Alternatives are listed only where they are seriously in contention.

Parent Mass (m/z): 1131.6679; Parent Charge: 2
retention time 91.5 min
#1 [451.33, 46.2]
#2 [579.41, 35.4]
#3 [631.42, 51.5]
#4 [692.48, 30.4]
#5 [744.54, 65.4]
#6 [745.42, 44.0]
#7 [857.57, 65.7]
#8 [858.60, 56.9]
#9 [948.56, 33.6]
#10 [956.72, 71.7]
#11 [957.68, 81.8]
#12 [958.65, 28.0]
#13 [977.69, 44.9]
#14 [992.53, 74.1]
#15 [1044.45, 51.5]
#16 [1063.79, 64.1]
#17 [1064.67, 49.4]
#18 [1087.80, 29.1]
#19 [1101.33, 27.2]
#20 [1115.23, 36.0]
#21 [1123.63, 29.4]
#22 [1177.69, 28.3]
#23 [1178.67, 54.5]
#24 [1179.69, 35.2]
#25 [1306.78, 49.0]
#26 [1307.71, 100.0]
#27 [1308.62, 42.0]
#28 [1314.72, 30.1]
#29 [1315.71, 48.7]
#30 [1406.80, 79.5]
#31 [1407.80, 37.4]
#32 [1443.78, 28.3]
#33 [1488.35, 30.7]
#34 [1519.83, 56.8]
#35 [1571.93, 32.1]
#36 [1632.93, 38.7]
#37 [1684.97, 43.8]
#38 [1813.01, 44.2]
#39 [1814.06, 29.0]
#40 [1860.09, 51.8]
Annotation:
y1	451.33
y2	579.41
b3	631.42
y3	692.48
b4	744.54
b5	857.57
y5	948.56
b6	956.72
y6	1063.79
y6 13C	1064.67
precursor-NH3 2+	1123.63
y7	1177.69
y8	1306.78
b9	1314.72
Call: [TMTpro]-VNILLVENDQQLQK[TMTpro] 99%
Formula: C88[13C]14H174N22[15N]4O30
Calculated monoisotopic mass: 2261.3240 Da
Precursor error: -1.2 ppm
Explained intensity: 35%
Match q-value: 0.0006

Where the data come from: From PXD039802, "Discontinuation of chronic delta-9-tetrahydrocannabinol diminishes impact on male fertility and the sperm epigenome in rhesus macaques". Sample from Macaca mulatta. Sample conditions: run type: fraction series; material: seminal fluid; mixed conditions: pre-THC, moderate THC, heavy THC and post-discontinuation samples plus pooled reference. The enzyme used for digestion was trypsin. Note that the instrument was Orbitrap Fusion. Fragment tolerance: 0.5 m/z.